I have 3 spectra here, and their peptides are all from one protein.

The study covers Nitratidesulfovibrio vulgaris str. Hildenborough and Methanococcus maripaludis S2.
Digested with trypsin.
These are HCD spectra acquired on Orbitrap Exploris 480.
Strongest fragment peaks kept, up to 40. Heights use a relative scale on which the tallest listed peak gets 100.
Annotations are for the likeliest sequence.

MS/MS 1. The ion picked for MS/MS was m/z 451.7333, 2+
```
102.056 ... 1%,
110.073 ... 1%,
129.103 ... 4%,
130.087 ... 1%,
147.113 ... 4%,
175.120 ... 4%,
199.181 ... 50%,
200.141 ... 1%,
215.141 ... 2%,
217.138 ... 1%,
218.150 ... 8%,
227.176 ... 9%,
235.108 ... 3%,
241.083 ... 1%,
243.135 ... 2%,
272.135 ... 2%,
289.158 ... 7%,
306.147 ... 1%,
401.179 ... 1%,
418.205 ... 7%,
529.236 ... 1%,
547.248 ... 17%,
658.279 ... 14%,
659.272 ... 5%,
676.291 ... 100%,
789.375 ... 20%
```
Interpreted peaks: y1 = 175.120 | y3 = 418.205 | y4 = 547.248 | y5 = 676.291 | y6 = 789.375 | b2 = 227.176 | y2-17 = 272.135 | y3-17 = 401.179 | y4-18 = 529.236 | y5-18 = 658.279 | a2 = 199.181 | int. IE-28 = 215.141 | int. IE = 243.135 | imm. E = 102.056
Top hit: LIEEENR [confident, 99%]

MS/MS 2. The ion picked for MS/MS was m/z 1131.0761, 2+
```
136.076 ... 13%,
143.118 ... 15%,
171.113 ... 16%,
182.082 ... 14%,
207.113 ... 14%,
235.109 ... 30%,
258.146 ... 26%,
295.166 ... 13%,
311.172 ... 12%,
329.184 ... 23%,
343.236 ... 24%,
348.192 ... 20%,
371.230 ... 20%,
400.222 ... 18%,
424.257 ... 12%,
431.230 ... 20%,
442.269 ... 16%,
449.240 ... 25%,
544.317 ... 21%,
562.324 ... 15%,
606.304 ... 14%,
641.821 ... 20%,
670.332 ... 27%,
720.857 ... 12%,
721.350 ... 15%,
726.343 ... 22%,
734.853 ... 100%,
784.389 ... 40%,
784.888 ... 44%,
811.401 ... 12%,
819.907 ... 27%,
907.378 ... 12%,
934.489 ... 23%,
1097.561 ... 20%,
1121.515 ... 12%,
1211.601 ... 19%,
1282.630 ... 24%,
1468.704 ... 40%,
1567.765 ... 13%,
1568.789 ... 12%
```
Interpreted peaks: y1 = 182.082 | y2 = 295.166 | b2 = 235.109 | b3 = 348.192 | b4 = 449.240 | b5 = 562.324 | b8 = 934.489 | b9 = 1097.561 | b10 = 1211.601 | b10^2 = 606.304 | b11 = 1282.630 | b11^2 = 641.821 | b12^2 = 670.332 | b13 = 1468.704 | b13^2 = 734.853 | b14 = 1567.765 | b14^2 = 784.389 | b15^2 = 819.907 | b4-18 = 431.230 | b5-18 = 544.317 | b13-17^2 = 726.343 | b15-17^2 = 811.401 | a2 = 207.113 | int. VA-28 = 143.118 | int. VA = 171.113 | int. SLG = 258.146 | int. VAAS = 329.184 | int. TLK = 343.236 | int. SLGI = 371.230 | imm. Y = 136.076 | b14^2+i = 784.888
Top hit: AYITLKDEYNAGEVAASLGIY [confident, 99%]

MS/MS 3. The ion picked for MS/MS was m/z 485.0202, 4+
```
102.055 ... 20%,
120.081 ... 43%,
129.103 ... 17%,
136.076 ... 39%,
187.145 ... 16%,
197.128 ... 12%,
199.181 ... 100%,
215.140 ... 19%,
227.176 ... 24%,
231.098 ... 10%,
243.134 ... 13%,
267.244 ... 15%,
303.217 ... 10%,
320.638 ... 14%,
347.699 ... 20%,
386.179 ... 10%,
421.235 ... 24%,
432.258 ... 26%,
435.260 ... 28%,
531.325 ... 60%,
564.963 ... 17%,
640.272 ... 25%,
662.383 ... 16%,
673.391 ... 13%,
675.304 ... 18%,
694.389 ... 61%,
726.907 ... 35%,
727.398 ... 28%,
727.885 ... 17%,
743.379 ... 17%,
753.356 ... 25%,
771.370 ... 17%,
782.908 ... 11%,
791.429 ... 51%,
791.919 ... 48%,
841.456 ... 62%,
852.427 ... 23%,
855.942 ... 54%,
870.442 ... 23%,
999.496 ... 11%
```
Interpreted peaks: y2 = 303.217 | y3 = 432.258 | y4 = 531.325 | y5 = 694.389 | y5^2 = 347.699 | y6 = 841.456 | y6^2 = 421.235 | y10^2 = 662.383 | y11^2 = 726.907 | y12^2 = 791.429 | y13^2 = 855.942 | b2 = 227.176 | y1-18 = 129.103 | y12-17^2 = 782.908 | a2 = 199.181 | int. IE-28 = 215.140 | int. IE = 243.134 | imm. E = 102.055 | imm. F = 120.081 | imm. Y = 136.076
Top hit: LIEEENRLVFYVERK [confident, 99%]

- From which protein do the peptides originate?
  Large ribosomal subunit protein uL23 (rpl23, Q6LX09, Methanococcus maripaludis).

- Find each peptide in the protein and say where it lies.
  LIEEENR (19-25), LIEEENRLVFYVERK (19-33), AYITLKDEYNAGEVAASLGIY (66-86).

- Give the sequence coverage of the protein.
  The peptides cover 36 of the 86 residues, i.e. 42%.